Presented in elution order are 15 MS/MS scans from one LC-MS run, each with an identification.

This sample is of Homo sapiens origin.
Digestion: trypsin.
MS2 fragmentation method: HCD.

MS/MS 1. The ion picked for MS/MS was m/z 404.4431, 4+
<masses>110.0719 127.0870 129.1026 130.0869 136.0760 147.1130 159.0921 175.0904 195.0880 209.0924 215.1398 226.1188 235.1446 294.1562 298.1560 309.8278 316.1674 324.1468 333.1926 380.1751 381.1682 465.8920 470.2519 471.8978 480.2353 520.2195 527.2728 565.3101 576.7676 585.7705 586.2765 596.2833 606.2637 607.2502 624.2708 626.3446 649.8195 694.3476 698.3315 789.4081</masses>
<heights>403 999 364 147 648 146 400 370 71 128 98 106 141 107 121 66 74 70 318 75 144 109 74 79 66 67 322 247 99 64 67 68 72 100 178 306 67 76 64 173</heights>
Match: AMNKEDHYVGHWK, high, 99%
Explained intensity: 63%
Protein: Alsin (ALS2, Q96Q42)
Location: 1093-1105
Order not shown by the fragments: A1-N3, E5-H7
Explained peaks: 110.0719 -> imm(H), 129.1026 -> y1-H2O, 130.0869 -> y1-NH3, 136.0760 -> imm(Y), 147.1130 -> y1, 159.0921 -> imm(W), 175.0904 -> a2, 195.0880 -> internal-GH, 294.1562 -> internal-VGH, 316.1674 -> y2-NH3, 324.1468 -> internal-HW, 333.1926 -> y2, 381.1682 -> internal-GHW, 470.2519 -> y3, 480.2353 -> internal-VGHW, 527.2728 -> y4, 576.7676 -> y9-H2O²⁺, 585.7705 -> y9²⁺, 586.2765 -> y9²⁺ isotope, 626.3446 -> y5, 649.8195 -> y10²⁺, 698.3315 -> y11-NH3²⁺, 789.4081 -> y6

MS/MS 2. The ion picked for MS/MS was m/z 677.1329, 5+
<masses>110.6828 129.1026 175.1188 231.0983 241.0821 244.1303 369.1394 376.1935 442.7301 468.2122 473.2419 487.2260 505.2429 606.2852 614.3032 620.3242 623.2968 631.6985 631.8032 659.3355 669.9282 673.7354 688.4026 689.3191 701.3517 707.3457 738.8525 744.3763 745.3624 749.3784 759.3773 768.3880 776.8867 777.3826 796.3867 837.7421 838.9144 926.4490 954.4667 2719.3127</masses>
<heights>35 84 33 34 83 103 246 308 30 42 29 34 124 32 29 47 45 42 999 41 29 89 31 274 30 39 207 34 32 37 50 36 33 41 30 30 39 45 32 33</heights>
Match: EEQVKQESMQGKKSSSLVDIREEETEGGSR via the M+1 peak, fairly high, 90%
Explained intensity: 70%
Protein: Alsin (ALS2, Q96Q42)
Location: 451-480
Order not shown by the fragments: E1-S15, S16-L17, I20-E24, G27-S29
Explained peaks: 175.1188 -> y1, 231.0983 -> a2, 241.0821 -> b2-H2O, 369.1394 -> b3-H2O, 376.1935 -> y4, 468.2122 -> b4-H2O, 487.2260 -> y5-H2O, 505.2429 -> y5, 606.2852 -> y6, 623.2968 -> y11-NH3²⁺, 631.8032 -> y11²⁺, 689.3191 -> y12²⁺, 738.8525 -> y13²⁺, 838.9144 -> y15²⁺

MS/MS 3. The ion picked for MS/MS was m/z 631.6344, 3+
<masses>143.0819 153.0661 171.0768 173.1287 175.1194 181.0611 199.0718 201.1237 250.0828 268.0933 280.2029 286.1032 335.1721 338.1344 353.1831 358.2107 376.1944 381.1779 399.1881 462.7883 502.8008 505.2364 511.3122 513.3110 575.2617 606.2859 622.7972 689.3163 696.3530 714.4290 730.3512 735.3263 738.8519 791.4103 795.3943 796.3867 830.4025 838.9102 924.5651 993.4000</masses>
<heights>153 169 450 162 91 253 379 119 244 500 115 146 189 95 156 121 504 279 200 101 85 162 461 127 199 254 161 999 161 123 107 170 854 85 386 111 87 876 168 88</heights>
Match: (+42.01)-SSSLVDIREEETEGGSR, high, 99%
Explained intensity: 57%
Protein: Alsin (ALS2, Q96Q42)
Location: 464-480
Order not shown by the fragments: S1-S2, D6-I7, R8-E10, G14-S16
Explained peaks: 173.1287 -> internal-SL-CO, 175.1194 -> y1, 199.0718 -> b2-H2O, 201.1237 -> internal-SL, 286.1032 -> b3-H2O, 376.1944 -> y4, 399.1881 -> b4-H2O, 505.2364 -> y5, 575.2617 -> y10²⁺, 606.2859 -> y6, 622.7972 -> y11-H2O²⁺, 689.3163 -> y12²⁺, 735.3263 -> y7, 738.8519 -> y13²⁺, 795.3943 -> y14²⁺, 830.4025 -> y15-NH3²⁺, 838.9102 -> y15²⁺

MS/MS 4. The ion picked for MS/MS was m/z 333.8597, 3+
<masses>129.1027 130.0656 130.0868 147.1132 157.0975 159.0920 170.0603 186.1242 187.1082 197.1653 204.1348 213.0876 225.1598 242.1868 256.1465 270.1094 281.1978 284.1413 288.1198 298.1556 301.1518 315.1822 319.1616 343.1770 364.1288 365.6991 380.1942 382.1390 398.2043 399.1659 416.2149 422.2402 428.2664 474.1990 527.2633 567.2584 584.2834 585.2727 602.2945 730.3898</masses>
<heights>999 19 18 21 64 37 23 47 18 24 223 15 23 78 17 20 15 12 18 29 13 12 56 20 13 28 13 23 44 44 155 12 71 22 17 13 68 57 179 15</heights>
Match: GVLKWPDGK, high, 99%
Explained intensity: 90%
Protein: Alsin (ALS2, Q96Q42)
Location: 1062-1070
Order not shown by the fragments: G1-V2
Explained peaks: 129.1027 -> a2, 130.0868 -> y1-NH3, 147.1132 -> y1, 157.0975 -> b2, 159.0920 -> imm(W), 186.1242 -> y2-H2O, 187.1082 -> y2-NH3, 204.1348 -> y2, 213.0876 -> internal-PD, 242.1868 -> a3, 256.1465 -> internal-WP-CO, 270.1094 -> internal-PDG, 284.1413 -> internal-WP, 301.1518 -> y3-H2O, 315.1822 -> internal-KW, 319.1616 -> y3, 365.6991 -> y6²⁺, 398.2043 -> y4-H2O, 399.1659 -> internal-WPD, 416.2149 -> y4, 422.2402 -> y7²⁺, 428.2664 -> internal-LKW, 527.2633 -> internal-KWPD, 584.2834 -> y5-H2O, 585.2727 -> y5-NH3, 602.2945 -> y5, 730.3898 -> y6

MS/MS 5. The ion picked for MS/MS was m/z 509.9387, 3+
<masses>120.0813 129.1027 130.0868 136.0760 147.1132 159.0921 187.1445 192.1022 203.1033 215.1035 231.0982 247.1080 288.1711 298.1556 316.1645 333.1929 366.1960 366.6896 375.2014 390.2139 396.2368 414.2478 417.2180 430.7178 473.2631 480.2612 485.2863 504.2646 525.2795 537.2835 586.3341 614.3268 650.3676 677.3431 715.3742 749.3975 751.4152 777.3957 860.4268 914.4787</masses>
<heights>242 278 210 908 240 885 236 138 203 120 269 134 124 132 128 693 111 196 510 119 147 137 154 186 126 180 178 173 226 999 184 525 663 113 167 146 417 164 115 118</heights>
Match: RKEAEYTLGFWK, high, 99%
Explained intensity: 73%
Protein: Alsin (ALS2, Q96Q42)
Location: 886-897
Order not shown by the fragments: R1-E3
Explained peaks: 120.0813 -> imm(F), 129.1027 -> y1-H2O, 130.0868 -> y1-NH3, 136.0760 -> imm(Y), 147.1132 -> y1, 159.0921 -> imm(W), 316.1645 -> y2-NH3, 333.1929 -> y2, 396.2368 -> b3-H2O, 414.2478 -> b3, 430.7178 -> b7-H2O²⁺, 480.2612 -> y3, 485.2863 -> b4, 504.2646 -> precursor-NH3³⁺, 537.2835 -> y4, 586.3341 -> a5, 614.3268 -> b5, 650.3676 -> y5, 677.3431 -> y11-H2O²⁺, 749.3975 -> a6, 751.4152 -> y6, 777.3957 -> b6, 860.4268 -> b7-H2O, 914.4787 -> y7

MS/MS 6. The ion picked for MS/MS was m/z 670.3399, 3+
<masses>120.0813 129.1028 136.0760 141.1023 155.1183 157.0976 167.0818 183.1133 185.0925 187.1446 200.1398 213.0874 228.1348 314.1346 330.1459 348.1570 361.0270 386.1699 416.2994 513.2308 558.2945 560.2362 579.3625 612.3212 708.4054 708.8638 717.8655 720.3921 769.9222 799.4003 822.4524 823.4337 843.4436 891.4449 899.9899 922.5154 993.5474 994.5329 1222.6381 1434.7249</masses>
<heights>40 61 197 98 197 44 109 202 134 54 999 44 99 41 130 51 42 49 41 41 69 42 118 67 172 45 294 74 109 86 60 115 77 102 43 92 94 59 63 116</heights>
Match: NIPSYPDTQAVN(+0.98)EYLRK, high, 99%
Explained intensity: 71%
Protein: Alsin (ALS2, Q96Q42)
Location: 335-351
Order not shown by the fragments: N1-I2, P3-S4, P6-D7, T8-Q9, A10-V11, L15-K17
Explained peaks: 129.1028 -> y1-H2O, 136.0760 -> imm(Y), 157.0976 -> internal-PS-CO, 167.0818 -> internal-PS-H2O, 185.0925 -> internal-PS, 200.1398 -> a2, 213.0874 -> internal-PD, 228.1348 -> b2, 314.1346 -> internal-PDT, 330.1459 -> internal-PSY-H2O, 348.1570 -> internal-PSY, 416.2994 -> y3, 513.2308 -> internal-PDTQA, 560.2362 -> internal-PSYPD, 579.3625 -> y4, 708.4054 -> y5, 708.8638 -> y12-H2O²⁺, 717.8655 -> y12²⁺, 799.4003 -> y13²⁺, 823.4337 -> y6, 891.4449 -> y15²⁺, 993.5474 -> y8, 1222.6381 -> y10, 1434.7249 -> y12

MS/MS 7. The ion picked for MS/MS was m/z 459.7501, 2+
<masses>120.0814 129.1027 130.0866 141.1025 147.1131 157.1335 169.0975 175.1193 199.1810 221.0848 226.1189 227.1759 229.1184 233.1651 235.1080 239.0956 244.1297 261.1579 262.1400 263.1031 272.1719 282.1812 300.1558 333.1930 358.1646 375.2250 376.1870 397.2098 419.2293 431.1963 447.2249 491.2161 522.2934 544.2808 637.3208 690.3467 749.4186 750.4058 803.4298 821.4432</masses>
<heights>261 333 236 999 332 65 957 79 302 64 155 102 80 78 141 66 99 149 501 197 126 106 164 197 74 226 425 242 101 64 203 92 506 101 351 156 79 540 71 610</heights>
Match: PAIDFLN(+0.98)K, high, 99%
Explained intensity: 83%
Protein: Alsin (ALS2, Q96Q42)
Location: 804-811
Order not shown by the fragments: none
Explained peaks: 120.0814 -> imm(F), 129.1027 -> y1-H2O, 130.0866 -> y1-NH3, 141.1025 -> a2, 147.1131 -> y1, 169.0975 -> b2, 229.1184 -> internal-ID, 233.1651 -> internal-FL-CO, 235.1080 -> internal-DF-CO, 244.1297 -> y2-H2O, 261.1579 -> internal-FL, 262.1400 -> y2, 263.1031 -> internal-DF, 282.1812 -> b3, 300.1558 -> internal-AID, 375.2250 -> y3, 376.1870 -> internal-IDF, 397.2098 -> b4, 447.2249 -> internal-AIDF, 491.2161 -> internal-DFLN(+0.98), 522.2934 -> y4, 544.2808 -> b5, 637.3208 -> y5, 750.4058 -> y6, 803.4298 -> y7-H2O, 821.4432 -> y7

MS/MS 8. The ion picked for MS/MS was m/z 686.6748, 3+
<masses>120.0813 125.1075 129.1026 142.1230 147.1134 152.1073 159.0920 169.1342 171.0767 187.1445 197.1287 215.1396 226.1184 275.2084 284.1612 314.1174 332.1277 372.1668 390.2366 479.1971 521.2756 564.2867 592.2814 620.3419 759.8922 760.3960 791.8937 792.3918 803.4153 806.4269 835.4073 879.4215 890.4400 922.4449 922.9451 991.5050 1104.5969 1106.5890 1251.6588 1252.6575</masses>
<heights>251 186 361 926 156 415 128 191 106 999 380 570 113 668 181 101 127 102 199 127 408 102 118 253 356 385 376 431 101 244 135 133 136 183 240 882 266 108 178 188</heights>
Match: LTSSSPSM(+15.99)FIGQWVMDKK, high, 99%
Explained intensity: 80%
Protein: Alsin (ALS2, Q96Q42)
Location: 1143-1160
Order not shown by the fragments: L1-T2, P6-M8, G11-Q12
Explained peaks: 120.0813 -> imm(F), 129.1026 -> y1-H2O, 147.1134 -> y1, 159.0920 -> imm(W), 187.1445 -> a2, 197.1287 -> b2-H2O, 215.1396 -> b2, 275.2084 -> y2, 284.1612 -> b3-H2O, 314.1174 -> internal-PSM(+15.99)-H2O, 332.1277 -> internal-PSM(+15.99), 372.1668 -> internal-GQW, 390.2366 -> y3, 479.1971 -> internal-PSM(+15.99)F, 521.2756 -> y4, 592.2814 -> internal-PSM(+15.99)FI, 620.3419 -> y5, 759.8922 -> y13-CH4SO²⁺, 760.3960 -> y13-CH4SO²⁺ isotope, 791.8937 -> y13²⁺, 792.3918 -> y13²⁺ isotope, 803.4153 -> y14-CH4SO²⁺, 806.4269 -> y6, 835.4073 -> y14²⁺, 890.4400 -> y16-CH4SO²⁺, 922.4449 -> y16²⁺, 922.9451 -> y16²⁺ isotope, 991.5050 -> y8, 1104.5969 -> y9, 1251.6588 -> y10, 1252.6575 -> y10 isotope

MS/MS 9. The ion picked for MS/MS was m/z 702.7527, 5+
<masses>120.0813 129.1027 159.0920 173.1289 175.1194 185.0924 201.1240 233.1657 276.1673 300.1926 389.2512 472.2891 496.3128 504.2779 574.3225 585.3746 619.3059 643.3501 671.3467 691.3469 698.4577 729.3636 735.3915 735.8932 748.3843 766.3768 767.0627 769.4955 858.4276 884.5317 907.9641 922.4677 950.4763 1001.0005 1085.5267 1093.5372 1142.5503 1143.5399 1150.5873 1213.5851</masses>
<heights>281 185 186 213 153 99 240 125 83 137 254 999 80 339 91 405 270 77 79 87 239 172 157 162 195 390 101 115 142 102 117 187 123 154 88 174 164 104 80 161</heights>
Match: SGKLTSSSPSMFIGQWVMDKKAGYGVFDDITR via the M+1 peak, fairly high, 90%
Explained intensity: 57%
Protein: Alsin (ALS2, Q96Q42)
Location: 1140-1171
Order not shown by the fragments: S1-S6, P9-F12, G14-Q15, M18-D19, G25-V26
Explained peaks: 120.0813 -> imm(F), 159.0920 -> imm(W), 175.1194 -> y1, 185.0924 -> internal-SP, 276.1673 -> y2, 389.2512 -> y3, 504.2779 -> y4, 574.3225 -> b6, 619.3059 -> y5, 643.3501 -> b7-H2O, 671.3467 -> y12²⁺, 729.3636 -> y19³⁺, 735.3915 -> y13²⁺, 735.8932 -> y13²⁺ isotope, 748.3843 -> b8, 766.3768 -> y6, 767.0627 -> y20³⁺, 858.4276 -> y15²⁺, 907.9641 -> y16²⁺, 922.4677 -> y8, 1001.0005 -> y17²⁺, 1085.5267 -> y9, 1093.5372 -> y19²⁺, 1142.5503 -> y10, 1213.5851 -> y11

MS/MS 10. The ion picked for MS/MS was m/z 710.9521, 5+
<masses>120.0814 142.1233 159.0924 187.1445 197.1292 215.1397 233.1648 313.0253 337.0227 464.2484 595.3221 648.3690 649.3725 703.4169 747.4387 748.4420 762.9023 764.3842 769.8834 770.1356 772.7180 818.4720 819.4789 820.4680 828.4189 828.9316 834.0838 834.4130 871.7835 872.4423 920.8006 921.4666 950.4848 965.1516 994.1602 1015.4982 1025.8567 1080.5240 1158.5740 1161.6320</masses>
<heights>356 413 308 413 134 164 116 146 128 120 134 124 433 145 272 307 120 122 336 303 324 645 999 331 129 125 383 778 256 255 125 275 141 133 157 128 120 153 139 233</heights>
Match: LTSSSPSMFIGQWVMDKKAGYGVFDDITRGEK, fairly high, 90%
Explained intensity: 37%
Protein: Alsin (ALS2, Q96Q42)
Location: 1143-1174
Order not shown by the fragments: L1-T2, P6-M8, G11-V14, M15-D16, A19-V23, F24-D26, I27-K32
Explained peaks: 120.0814 -> imm(F), 159.0924 -> imm(W), 187.1445 -> a2, 197.1292 -> b2-H2O, 215.1397 -> b2, 595.3221 -> y16³⁺, 703.4169 -> y6, 764.3842 -> y14²⁺, 828.4189 -> y15²⁺, 834.0838 -> y22³⁺, 834.4130 -> y22³⁺ isotope, 871.7835 -> y23³⁺, 920.8006 -> y24³⁺, 1015.4982 -> y18²⁺, 1025.8567 -> y27³⁺, 1080.5240 -> y9
Likely co-fragmented peptide: AWDNIAVALTTSR (2+, m/z 709.38): 464.2484 -> y4, 648.3690 -> y6, 747.4387 -> y7, 818.4720 -> y8

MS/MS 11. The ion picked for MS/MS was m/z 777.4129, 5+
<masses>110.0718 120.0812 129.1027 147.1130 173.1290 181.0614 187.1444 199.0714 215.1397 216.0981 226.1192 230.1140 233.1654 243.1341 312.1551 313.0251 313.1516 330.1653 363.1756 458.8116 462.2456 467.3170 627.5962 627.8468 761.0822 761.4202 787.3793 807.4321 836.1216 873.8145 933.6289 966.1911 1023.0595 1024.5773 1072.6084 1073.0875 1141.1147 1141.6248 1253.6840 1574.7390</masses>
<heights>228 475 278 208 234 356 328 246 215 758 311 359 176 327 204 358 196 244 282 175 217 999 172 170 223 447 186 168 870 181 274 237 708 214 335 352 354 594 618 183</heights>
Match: SQTQTLESLEFIPQHVGAFSVEKYDDIRKYLIK, fairly high, 90%
Explained intensity: 74%
Protein: Alsin (ALS2, Q96Q42)
Location: 1342-1374
Order not shown by the fragments: S1-Q2, T3-F11, P13-Q14, H15-V16, G17-D26, I27-Y30
Explained peaks: 110.0718 -> imm(H), 120.0812 -> imm(F), 129.1027 -> y1-H2O, 147.1130 -> y1, 187.1444 -> y3²⁺, 199.0714 -> b2-NH3, 215.1397 -> internal-TL, 216.0981 -> b2, 226.1192 -> internal-PQ, 230.1140 -> internal-QT, 243.1341 -> internal-LE, 312.1551 -> internal-LES-H2O, 330.1653 -> internal-LES, 363.1756 -> internal-PQH, 462.2456 -> internal-PQHV, 467.3170 -> y7²⁺, 761.0822 -> y19³⁺, 761.4202 -> y19³⁺ isotope, 836.1216 -> y21³⁺, 873.8145 -> y22³⁺, 933.6289 -> y7, 1023.0595 -> y17²⁺, 1141.1147 -> y19²⁺, 1141.6248 -> y19²⁺ isotope, 1253.6840 -> y21²⁺

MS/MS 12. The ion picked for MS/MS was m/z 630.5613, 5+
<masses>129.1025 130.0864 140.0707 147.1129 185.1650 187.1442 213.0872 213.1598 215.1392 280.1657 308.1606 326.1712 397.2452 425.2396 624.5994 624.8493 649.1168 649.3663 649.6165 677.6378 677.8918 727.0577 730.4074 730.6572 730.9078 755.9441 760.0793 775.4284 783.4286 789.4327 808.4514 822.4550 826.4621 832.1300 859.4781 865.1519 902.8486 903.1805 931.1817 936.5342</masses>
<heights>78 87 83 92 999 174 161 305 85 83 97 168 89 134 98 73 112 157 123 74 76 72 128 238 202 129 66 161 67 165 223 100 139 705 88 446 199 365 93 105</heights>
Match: LVETLVAVYRMTYVGVGANRRLLQEAVK, fairly high, 90%
Explained intensity: 61%
Protein: Alsin (ALS2, Q96Q42)
Location: 1386-1413
Order not shown by the fragments: L1-V2, Y9-V14, G15-V27
Explained peaks: 129.1025 -> y1-H2O, 130.0864 -> y1-NH3, 147.1129 -> y1, 185.1650 -> a2, 187.1442 -> internal-TL-CO, 213.1598 -> b2, 215.1392 -> internal-TL, 425.2396 -> b4-H2O, 755.9441 -> y14²⁺, 775.4284 -> y20³⁺, 808.4514 -> y21³⁺, 832.1300 -> y22³⁺, 865.1519 -> y23³⁺, 902.8486 -> y24³⁺, 903.1805 -> y24³⁺ isotope, 936.5342 -> y25³⁺

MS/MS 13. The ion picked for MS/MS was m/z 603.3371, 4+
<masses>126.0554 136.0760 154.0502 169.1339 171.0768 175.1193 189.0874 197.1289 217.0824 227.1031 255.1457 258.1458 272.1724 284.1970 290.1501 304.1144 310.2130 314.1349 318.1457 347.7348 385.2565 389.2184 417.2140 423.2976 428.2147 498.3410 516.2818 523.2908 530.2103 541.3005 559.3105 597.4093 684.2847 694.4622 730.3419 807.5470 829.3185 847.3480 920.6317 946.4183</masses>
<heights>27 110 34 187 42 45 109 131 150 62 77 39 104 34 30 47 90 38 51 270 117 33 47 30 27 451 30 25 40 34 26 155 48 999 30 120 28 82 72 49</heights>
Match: SESPEPGYVVTSSGLLLPVLLPR, high, 99%
Explained intensity: 92%
Protein: Alsin (ALS2, Q96Q42)
Location: 1462-1484
Order not shown by the fragments: S1-E2, P4-E5, P6-G7, V10-L15
Explained peaks: 136.0760 -> imm(Y), 169.1339 -> internal-PV-CO, 175.1193 -> y1, 189.0874 -> a2, 197.1289 -> internal-PV, 217.0824 -> b2, 227.1031 -> internal-PE, 255.1457 -> y2-NH3, 258.1458 -> internal-SGL, 272.1724 -> y2, 284.1970 -> internal-GLL, 304.1144 -> b3, 310.2130 -> internal-LPV, 314.1349 -> internal-ESP, 318.1457 -> internal-PGY, 347.7348 -> y6²⁺, 385.2565 -> y3, 417.2140 -> internal-PGYV, 423.2976 -> internal-LLPV, 498.3410 -> y4, 516.2818 -> internal-PGYVV, 530.2103 -> b5, 597.4093 -> y5, 684.2847 -> b7, 694.4622 -> y6, 807.5470 -> y7, 847.3480 -> b8, 920.6317 -> y8, 946.4183 -> b9

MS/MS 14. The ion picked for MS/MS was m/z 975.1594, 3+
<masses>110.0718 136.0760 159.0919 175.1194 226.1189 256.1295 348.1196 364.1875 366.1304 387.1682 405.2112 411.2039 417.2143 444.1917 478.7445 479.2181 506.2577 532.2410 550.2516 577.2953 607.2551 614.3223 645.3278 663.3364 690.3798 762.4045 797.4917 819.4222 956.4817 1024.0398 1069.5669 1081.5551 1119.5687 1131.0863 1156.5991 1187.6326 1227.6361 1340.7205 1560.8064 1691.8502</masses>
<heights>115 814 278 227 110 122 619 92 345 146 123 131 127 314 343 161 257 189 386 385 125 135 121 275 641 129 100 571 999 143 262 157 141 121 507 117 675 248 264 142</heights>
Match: DSYLALVDKNIMGYIASLHELATTER, fairly high, 90%
Explained intensity: 87%
Protein: Alsin (ALS2, Q96Q42)
Location: 678-703
Order not shown by the fragments: D1-Y3, K9-N10, G13-Y14, T24-E25
Explained peaks: 110.0718 -> imm(H), 136.0760 -> imm(Y), 175.1194 -> y1, 348.1196 -> b3-H2O, 364.1875 -> internal-SYL, 366.1304 -> b3, 405.2112 -> y3, 478.7445 -> y8²⁺, 479.2181 -> b4, 506.2577 -> y4, 532.2410 -> b5-H2O, 550.2516 -> b5, 577.2953 -> y5, 614.3223 -> y11²⁺, 645.3278 -> b6-H2O, 663.3364 -> b6, 690.3798 -> y6, 762.4045 -> b7, 819.4222 -> y7, 956.4817 -> y8, 1024.0398 -> y18²⁺, 1069.5669 -> y9, 1081.5551 -> y19²⁺, 1119.5687 -> b10, 1131.0863 -> y20²⁺, 1156.5991 -> y10, 1187.6326 -> y21²⁺, 1227.6361 -> y11, 1340.7205 -> y12, 1560.8064 -> y14, 1691.8502 -> y15

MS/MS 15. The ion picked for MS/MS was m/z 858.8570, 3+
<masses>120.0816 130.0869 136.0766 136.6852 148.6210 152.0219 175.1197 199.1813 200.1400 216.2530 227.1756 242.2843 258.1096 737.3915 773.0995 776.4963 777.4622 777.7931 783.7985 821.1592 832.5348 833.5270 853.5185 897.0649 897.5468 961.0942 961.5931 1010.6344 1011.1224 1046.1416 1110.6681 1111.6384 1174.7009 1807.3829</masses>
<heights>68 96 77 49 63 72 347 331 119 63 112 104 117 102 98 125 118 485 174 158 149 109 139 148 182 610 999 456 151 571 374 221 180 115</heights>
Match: LLQEAVKEIKSYLKRIFQLVR, fairly high, 90%
Explained intensity: 62%
Protein: Alsin (ALS2, Q96Q42)
Location: 1407-1427
Order not shown by the fragments: K7-E8, I9-V20
Explained peaks: 120.0816 -> imm(F), 136.0766 -> imm(Y), 175.1197 -> y1, 199.1813 -> a2, 227.1756 -> b2, 258.1096 -> internal-QE, 821.1592 -> y20³⁺, 832.5348 -> y13²⁺, 961.0942 -> y15²⁺, 961.5931 -> y15²⁺ isotope, 1010.6344 -> y16²⁺, 1046.1416 -> y17²⁺, 1110.6681 -> y18²⁺, 1174.7009 -> y19²⁺